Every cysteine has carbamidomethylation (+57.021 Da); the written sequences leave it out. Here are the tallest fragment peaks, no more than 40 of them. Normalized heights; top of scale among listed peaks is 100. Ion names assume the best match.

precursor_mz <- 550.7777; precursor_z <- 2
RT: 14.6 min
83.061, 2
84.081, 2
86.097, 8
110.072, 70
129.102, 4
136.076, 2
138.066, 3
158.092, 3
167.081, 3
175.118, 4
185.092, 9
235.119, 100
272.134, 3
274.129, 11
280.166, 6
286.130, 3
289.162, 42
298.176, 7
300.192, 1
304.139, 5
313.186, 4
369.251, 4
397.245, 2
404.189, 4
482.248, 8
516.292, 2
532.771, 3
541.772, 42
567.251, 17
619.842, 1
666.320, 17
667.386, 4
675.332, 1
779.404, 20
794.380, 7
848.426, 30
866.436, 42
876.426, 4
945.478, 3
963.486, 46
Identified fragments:
* 175.118 = y1+
* 289.162 = y3+
* 404.189 = y4+
* 567.251 = y5+
* 666.320 = y6+
* 779.404 = y7+
* 866.436 = y8+
* 963.486 = y9+
* 482.248 = y9++
* 235.119 = b2+
* 158.092 = y1-NH3+
* 272.134 = y3-NH3+
* 848.426 = y8-H2O+
* 945.478 = y9-H2O+
* 304.139 = b3-H2O+
* 516.292 = b5-H2O+
* 794.380 = b7-H2O+
* 541.772 = p-H2O++
* 167.081 = internal-PS-H2O
* 185.092 = internal-PS
* 280.166 = internal-PSL-H2O
* 298.176 = internal-PSL
* 300.192 = internal-SLV
* 397.245 = internal-PSLV
* 675.332 = internal-PSLVYD
* 86.097 = imm L/I
* 110.072 = imm H
* 136.076 = imm Y
Peptide call: HPSLVYDGGR
Reliability: 99%
Calculated mass: 1099.5411 Da | Cleavages seen: 8 of 9 | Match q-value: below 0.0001 | Order taken from the database: none

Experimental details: This sample is of Sordaria macrospora origin. Conditions of this sample: strain: R19027 (wild type); genotype: wild type; genome: PRJNA391581; material: mycelium; time: 7 days; medium: BMM liquid medium; method: trypsin digestion, pH 8. Enzyme: trypsin.